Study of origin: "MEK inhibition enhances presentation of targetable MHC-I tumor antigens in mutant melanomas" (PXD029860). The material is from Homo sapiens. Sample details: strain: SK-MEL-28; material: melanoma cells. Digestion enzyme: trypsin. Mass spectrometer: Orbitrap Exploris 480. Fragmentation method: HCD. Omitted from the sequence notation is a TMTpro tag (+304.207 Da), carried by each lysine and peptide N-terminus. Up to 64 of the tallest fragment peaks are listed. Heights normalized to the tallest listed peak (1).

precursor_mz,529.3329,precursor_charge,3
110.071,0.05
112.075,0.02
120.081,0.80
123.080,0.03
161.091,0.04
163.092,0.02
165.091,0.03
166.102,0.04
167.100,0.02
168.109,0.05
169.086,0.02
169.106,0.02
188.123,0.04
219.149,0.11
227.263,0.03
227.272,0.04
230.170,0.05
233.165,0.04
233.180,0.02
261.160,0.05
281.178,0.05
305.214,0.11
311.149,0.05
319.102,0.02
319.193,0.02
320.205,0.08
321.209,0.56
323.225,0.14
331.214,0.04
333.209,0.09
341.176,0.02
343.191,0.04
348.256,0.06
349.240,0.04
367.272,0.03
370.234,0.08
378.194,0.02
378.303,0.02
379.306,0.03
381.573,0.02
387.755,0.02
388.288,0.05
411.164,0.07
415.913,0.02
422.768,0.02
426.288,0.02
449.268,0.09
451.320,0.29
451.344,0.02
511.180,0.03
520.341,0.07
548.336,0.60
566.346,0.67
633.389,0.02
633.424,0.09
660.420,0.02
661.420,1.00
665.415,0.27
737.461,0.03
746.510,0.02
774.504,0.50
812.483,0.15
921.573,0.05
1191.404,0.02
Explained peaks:
y1 451.320
y2 566.346
y3 665.415
y3^2 333.209
y4 812.483
b2 449.268
b3 548.336
b4 661.420
b5 774.504
b6 921.573
a3 520.341
a4 633.424
a5 746.510
internal IF-28 233.165
internal IF 261.160
immonium F 120.081
whole tag 305.214
Proposed peptide: GSVIIFVDK
Match confidence: 0.99
Mods: only the fixed ones; Elemental formula: C62[13C]14H126N12[15N]4O19; Error: +2.0 ppm; Share of listed intensity explained: 68%; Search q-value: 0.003; Protein: Probable ATP-dependent RNA helicase DDX46 (DDX46, Q7L014); Protein's organism: Homo sapiens; Observed mass: 1584.977 Da; Peptide ends: one end was not made by the enzyme; Stretches of unproven order: G1-S2